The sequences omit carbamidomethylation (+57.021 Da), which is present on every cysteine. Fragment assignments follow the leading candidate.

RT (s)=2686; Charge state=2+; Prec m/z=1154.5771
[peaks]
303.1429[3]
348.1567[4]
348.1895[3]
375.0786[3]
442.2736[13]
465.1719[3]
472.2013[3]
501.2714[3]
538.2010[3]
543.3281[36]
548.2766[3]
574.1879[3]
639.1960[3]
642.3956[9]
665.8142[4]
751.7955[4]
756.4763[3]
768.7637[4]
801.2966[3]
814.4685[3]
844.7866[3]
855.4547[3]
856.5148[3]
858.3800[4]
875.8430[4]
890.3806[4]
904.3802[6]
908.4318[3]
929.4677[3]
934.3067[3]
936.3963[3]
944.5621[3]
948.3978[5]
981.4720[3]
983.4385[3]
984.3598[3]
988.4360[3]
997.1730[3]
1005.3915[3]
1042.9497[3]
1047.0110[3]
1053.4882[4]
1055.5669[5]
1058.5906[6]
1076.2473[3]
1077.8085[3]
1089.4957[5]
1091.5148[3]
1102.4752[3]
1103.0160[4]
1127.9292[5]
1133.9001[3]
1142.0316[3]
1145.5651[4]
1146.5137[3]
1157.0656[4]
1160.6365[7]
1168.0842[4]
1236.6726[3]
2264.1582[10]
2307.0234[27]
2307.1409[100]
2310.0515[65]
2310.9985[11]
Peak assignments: 348.1895 -> b3 | 442.2736 -> y4 | 543.3281 -> y5 | 548.2766 -> b5 | 642.3956 -> y6 | 856.5148 -> y8 | 890.3806 -> b8-NH3 | 1058.5906 -> y10 | 1145.5651 -> parent-H2O(2+)
Best candidate: SLFAENNMELTDSTIVTPGLR [moderate]

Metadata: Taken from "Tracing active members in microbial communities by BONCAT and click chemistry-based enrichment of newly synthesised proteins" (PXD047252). Species in the dataset: Saccharomyces cerevisiae and Escherichia coli str. K-12 substr. W3110. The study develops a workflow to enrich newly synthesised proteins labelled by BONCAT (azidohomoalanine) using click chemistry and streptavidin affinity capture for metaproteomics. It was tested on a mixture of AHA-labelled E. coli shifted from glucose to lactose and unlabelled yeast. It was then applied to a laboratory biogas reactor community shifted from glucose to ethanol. Digestion of the proteins employed trypsin. The instrument was Bruker Daltonics timsTOF series.